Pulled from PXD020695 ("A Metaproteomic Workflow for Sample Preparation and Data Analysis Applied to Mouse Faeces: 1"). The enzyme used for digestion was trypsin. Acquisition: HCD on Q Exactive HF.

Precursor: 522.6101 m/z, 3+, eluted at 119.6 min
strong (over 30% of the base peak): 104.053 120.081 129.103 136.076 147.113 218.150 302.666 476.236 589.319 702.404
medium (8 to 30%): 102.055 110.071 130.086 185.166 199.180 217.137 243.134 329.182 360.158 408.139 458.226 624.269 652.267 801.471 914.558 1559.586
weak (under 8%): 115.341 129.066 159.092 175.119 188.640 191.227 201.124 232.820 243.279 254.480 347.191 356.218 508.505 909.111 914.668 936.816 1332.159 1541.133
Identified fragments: imm Y (136.076), y5 (589.319), y6 (702.404), y1-H2O (129.103), y1 (147.113), y2 (218.150), y4 (476.236), imm M (104.053), int DEY (408.139), y1-NH3 (130.086), a2 (217.137), b3 (360.158), int LE (243.134), a5 (624.269), y8 (914.558), y7 (801.471), y4-H2O (458.226), b5 (652.267), y3-H2O (329.182), imm E (102.055), y2-NH3 (201.124), int LLE (356.218), y3 (347.191)
Interpretation: MLDEYLVLLEEAK
How sure: 0.99
PTMs: none
Theoretical neutral mass: 1564.8058 Da
Matched intensity: 62%